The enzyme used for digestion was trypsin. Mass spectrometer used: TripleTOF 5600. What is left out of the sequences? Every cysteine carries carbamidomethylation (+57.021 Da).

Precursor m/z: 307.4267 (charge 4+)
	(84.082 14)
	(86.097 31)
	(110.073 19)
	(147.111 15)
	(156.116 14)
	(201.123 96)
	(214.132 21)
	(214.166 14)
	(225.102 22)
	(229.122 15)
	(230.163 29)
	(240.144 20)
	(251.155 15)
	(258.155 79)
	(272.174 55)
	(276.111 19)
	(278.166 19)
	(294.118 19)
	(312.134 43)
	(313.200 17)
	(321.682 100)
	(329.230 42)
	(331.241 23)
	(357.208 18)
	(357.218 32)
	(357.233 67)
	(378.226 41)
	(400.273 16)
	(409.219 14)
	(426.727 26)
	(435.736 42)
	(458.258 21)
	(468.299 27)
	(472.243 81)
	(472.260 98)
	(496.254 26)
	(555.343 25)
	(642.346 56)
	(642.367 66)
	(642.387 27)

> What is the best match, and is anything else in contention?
{"RTVDLSSHLAK": "confident, 99%"}

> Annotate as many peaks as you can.
mz,ion
147.111,y1 +K
468.299,y4 +HLA
278.166,y5++ +S
642.367,y6 +S
321.682,y6++
378.226,y7++ +L
435.736,y8++ +D
258.155,b2 +RT
357.218,b3 +V
472.243,b4 +D
201.123,y2-NH3
426.727,y8-H2O++
240.144,b2-H2O
230.163,a2
329.230,a3
409.219,internal SHLA
84.082,immonium K-NH3
86.097,immonium L/I
110.073,immonium H

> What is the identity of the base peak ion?
The identity of the m/z 321.682 peak is y6++: the last 6 residues (SSHLAK), charge 2+.